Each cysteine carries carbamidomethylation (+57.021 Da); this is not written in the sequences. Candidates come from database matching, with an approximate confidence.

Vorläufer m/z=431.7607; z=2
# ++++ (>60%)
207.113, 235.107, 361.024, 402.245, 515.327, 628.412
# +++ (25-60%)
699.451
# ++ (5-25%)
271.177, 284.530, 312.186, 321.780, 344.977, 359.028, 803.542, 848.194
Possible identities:
1. YALLGGLR: 99%
PTMs: none; Monoisotopic mass: 861.5072 Da; Error: -0.5 ppm; From protein: NAD(P)H-quinone oxidoreductase subunit 1 (ndhA, Q8KX60); Protein positions: 157-164; Precursor neutral mass: 861.507 Da
Peak identities: y4+ (402.25), y5+ (515.33), y6+ (628.41), y7+ (699.45), b2+ (235.11), y2-NH3+ (271.18), a2+ (207.11)

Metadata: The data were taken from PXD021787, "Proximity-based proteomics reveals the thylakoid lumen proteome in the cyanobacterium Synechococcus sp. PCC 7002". The study covers Synechococcus sp. and Picosynechococcus sp. PCC 7002. Conditions of this sample: strain: PCC 7002; material: cells; medium: A+ medium, 37 °C, continuous light; treatment: biotin-phenol 2.5 mM 30 min then H2O2 10 mM 1 min (APEX2 labelling); extract: streptavidin enrichment of biotinylated proteins, on-bead trypsin digest. The protein sample was treated with trypsin for digestion. Mass spectrometer: Q Exactive HF-X. Fragments with a clear isotope pattern were recalculated as singly charged ions.